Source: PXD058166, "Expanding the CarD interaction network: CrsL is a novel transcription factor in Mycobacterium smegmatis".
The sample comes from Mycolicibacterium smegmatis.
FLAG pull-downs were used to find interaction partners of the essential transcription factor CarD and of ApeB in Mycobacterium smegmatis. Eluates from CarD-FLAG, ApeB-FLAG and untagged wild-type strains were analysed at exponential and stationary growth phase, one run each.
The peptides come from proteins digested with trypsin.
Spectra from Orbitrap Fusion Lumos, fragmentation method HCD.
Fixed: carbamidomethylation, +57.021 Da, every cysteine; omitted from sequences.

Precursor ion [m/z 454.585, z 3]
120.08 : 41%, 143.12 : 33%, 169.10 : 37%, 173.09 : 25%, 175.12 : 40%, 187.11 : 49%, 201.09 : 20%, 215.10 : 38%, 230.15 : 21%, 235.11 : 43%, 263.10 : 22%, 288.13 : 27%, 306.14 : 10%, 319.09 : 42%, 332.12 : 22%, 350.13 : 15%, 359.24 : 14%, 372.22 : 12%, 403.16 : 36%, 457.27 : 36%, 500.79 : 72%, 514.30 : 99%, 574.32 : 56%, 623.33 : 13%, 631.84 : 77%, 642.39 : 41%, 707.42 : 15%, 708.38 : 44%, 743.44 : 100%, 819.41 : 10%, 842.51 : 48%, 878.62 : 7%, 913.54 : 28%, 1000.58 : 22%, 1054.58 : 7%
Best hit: VDFSAVTKPIER (prob. 99%)
Modifications: none; Formula: C61H100N16O19; Calculated monoisotopic mass: 1360.7351 Da; Matched intensity: 75%; Bonds covered: 9 of 11; Taxon: Mycolicibacterium smegmatis; Order taken from the database: P9-E11
Peaks accounted for: {"y6": 743.44, "y4": 514.30, "y11++": 631.84, "y9++": 500.79, "y10++": 574.32, "a2": 187.11, "y7": 842.51, "int. FS": 235.11, "imm(F)": 120.08, "y5": 642.39, "y1": 175.12, "b2": 215.10, "y8++": 457.27, "y8": 913.54, "int. FSA-H2O": 288.13, "y9": 1000.58, "int. DF": 263.10, "int. DFS-H2O": 332.12, "int. TK": 230.15, "int. DFS": 350.13, "y6++": 372.22, "int. FSA": 306.14}